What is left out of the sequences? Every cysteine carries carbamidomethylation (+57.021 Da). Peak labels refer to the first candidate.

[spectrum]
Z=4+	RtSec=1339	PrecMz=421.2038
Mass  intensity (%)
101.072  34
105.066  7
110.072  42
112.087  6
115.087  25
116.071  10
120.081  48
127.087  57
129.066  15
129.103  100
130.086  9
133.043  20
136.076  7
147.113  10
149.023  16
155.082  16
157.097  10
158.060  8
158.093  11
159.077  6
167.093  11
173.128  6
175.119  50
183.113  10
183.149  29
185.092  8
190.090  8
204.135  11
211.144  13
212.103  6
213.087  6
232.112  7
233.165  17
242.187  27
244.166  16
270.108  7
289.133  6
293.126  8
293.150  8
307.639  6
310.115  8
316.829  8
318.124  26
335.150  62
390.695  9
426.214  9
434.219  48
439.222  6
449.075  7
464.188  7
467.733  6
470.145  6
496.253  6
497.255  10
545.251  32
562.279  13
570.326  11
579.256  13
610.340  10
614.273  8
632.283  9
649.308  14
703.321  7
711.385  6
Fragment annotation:
y2	335.15
a2	127.09
y1	175.12
y3	434.22
imm. H	110.07
imm. Q	101.07
y4-NH3	545.25
y2-NH3	318.12
imm. C(cam)	133.04
b2	155.08
y5	649.31
y4	562.28
y1-NH3	158.09
y5-NH3	632.28
internal DGH	310.12
y6-NH3	703.32
b3	270.11
b5	464.19
internal DGHC	470.15
imm. R-NH3	112.09
Best match: GPDGHCKPLASQVCR (prob. 99%)
Modifications: only the fixed ones
Formula: C68H112N24O22S2
Monoisotopic mass: 1680.7824 Da
Precursor error: +2.2 ppm
Intensity explained: 45%
Bond coverage: 8 of 14
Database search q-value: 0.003
Organism: Equus caballus
Neutral mass: 1680.786 Da

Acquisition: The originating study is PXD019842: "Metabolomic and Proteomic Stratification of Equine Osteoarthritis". Material from Equus caballus was analysed. Recorded for this sample: material: synovial fluid; extract: native (no depletion). enzyme=trypsin. Analysis was carried out on Q Exactive.